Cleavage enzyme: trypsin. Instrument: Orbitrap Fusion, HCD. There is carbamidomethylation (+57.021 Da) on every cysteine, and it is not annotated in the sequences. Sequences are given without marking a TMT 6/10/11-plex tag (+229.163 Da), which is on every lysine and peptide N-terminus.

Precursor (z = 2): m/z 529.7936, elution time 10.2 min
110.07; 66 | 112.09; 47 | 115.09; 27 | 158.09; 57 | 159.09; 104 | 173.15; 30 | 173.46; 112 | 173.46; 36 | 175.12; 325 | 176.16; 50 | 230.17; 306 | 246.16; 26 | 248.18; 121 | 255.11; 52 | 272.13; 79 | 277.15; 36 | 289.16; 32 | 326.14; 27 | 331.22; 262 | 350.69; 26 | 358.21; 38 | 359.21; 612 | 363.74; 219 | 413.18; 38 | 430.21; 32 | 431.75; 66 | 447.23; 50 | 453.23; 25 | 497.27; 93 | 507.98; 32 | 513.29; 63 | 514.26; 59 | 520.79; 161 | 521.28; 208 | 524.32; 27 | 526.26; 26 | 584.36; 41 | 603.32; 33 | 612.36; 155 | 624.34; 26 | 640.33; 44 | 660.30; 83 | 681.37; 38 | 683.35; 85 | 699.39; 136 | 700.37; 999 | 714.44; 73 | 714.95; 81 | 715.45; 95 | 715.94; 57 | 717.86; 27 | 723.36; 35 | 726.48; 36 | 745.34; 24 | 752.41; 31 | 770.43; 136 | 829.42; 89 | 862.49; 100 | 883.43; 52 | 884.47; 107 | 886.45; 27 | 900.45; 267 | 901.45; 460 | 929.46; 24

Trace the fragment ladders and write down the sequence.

Taking the precursor at m/z 529.7936 with its charge of 2+, we get a neutral mass of 1057.573 Da.

From a start of water plus a proton (19.018), the y ions read from the C-terminal end:
y1 175.12: +156.10 = R
y2 289.16: +114.04 = N
y4 447.23: +158.07 = perhaps A + S, or G + T (order unknown)
y 603.32: +156.09 = perhaps R, or G + V (order unknown)
y 700.37: +97.05 = P
Gap between the last y ion and the whole peptide (MH+): 358.21 = E with the terminal +229.16

b ions read from the N-terminal end; the starting point is a proton (1.007):
b1 359.21: +358.20 = E with the terminal +229.16
b3 513.29: +154.08 = perhaps G + P (order unknown)
b4 612.36: +99.07 = V
b5 699.39: +87.03 = S
b6 770.43: +71.04 = A
b7 884.47: +114.04 = N
Last b ion to whole peptide (MH+, less water): 156.10 = R

Joining the ladders at b 513.29 and y 603.32: 57.02 = G

The spectrum is assigned to EPGVSANR, calculated mass 1057.572 Da.

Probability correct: 99%
What each peak is: y1+ = 175.12, y2+ = 289.16, y4+ = 447.23, y6+ = 603.32, y7+ = 700.37, y7++ = 350.69, b1+ = 359.21, b3+ = 513.29, b4+ = 612.36, b5+ = 699.39, b6+ = 770.43, b7+ = 884.47, y1-NH3+ = 158.09, y2-NH3+ = 272.13, y4-NH3+ = 430.21, y7-NH3+ = 683.35, b5-H2O+ = 681.37, b6-H2O+ = 752.41, a1+ = 331.22, a4+ = 584.36, precursor-H2O++ = 520.79, precursor-NH3++ = 521.28, internal PGVSAN = 526.26, imm R-NH3 = 112.09, tag ion = 230.17